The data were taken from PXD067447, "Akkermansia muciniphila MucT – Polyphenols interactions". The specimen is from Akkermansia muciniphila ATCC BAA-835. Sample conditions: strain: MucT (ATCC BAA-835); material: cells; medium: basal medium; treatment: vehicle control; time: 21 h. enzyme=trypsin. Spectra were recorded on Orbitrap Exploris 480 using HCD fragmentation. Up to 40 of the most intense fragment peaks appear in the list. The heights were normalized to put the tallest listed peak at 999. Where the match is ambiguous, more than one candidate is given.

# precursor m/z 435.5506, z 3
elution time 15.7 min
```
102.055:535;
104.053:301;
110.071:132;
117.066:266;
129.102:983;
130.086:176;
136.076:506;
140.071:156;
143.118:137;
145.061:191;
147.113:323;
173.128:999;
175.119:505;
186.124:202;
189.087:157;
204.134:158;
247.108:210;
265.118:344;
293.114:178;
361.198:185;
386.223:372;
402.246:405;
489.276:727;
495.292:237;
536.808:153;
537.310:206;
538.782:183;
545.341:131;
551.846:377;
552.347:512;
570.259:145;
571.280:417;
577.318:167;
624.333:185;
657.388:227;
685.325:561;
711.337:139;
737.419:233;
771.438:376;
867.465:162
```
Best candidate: DRALDNMSGVAR
Match probability: 90%
Theoretical neutral mass: 1303.6303 Da
Mass error: -0.2 ppm
Explained intensity: 23%
Bonds covered: 5 of 11
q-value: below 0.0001
Species: Akkermansia muciniphila
Order not shown by the fragments: D1-D5, G9-A11
Peak assignments: 104.053 is M immonium | 175.119 is y(1)+ | 402.246 is y(4)+ | 489.276 is y(5)+ | 571.280 is b(5)+ | 685.325 is b(6)+